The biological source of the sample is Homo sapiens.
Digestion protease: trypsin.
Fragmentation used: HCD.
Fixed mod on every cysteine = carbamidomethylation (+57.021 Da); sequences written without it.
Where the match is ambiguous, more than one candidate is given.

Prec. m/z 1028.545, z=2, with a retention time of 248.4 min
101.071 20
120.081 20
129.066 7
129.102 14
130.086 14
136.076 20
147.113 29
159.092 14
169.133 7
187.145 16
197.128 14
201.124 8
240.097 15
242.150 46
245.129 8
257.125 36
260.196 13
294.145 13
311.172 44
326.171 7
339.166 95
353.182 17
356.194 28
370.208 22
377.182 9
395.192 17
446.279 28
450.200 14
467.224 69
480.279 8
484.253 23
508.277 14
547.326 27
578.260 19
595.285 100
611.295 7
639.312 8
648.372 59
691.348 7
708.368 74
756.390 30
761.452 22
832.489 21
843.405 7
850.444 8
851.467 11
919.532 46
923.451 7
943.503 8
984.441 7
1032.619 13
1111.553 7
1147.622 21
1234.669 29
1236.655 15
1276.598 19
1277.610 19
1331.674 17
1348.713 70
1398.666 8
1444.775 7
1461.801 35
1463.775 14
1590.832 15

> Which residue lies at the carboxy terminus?
Residue: lysine (K).

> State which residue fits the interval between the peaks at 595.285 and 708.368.
It works out to 113.083, which fits leucine or isoleucine (L/I) (residue mass 113.084).

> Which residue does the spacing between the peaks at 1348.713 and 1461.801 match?
A difference of 113.088 is observed; it matches leucine or isoleucine (L/I), residue mass 113.084.

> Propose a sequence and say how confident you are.
1. [-17.0265]-QNLQQLNSDISAITTWLK [confident]

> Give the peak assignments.
101.071 immonium Q, 129.102 y1-H2O, 130.086 y1-NH3, 147.113 y1, 159.092 immonium W, 201.124 IS internal, 242.150 LQ internal, 257.125 QQ internal, 260.196 y2, 311.172 a3, 339.166 b3, 356.194 NLQ internal, 370.208 LQQ internal, 446.279 y3, 450.200 b4-NH3, 467.224 b4, 484.253 NLQQ internal, 547.326 y4, 578.260 b5-NH3, 595.285 b5, 648.372 y5, 691.348 b6-NH3, 708.368 b6, 761.452 y6, 832.489 y7, 850.444 y15-H2O++, 919.532 y8, 1032.619 y9, 1147.622 y10, 1234.669 y11, 1277.610 b12-H2O, 1331.674 y12-NH3, 1348.713 y12, 1444.775 y13-NH3, 1461.801 y13

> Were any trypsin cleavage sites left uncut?
Zero missed sites.

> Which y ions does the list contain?
y1, y2, y3, y4, y5, y6, y7, y8, y9, y10, y11, y12 and y13.

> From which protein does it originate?
Nesprin-2 (SYNE2, Q8WXH0), residues 6551 to 6568.

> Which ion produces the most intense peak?
Ion: b5. m/z: 595.285. Corresponds to the first 5 residues (QNLQQ), charge 1+.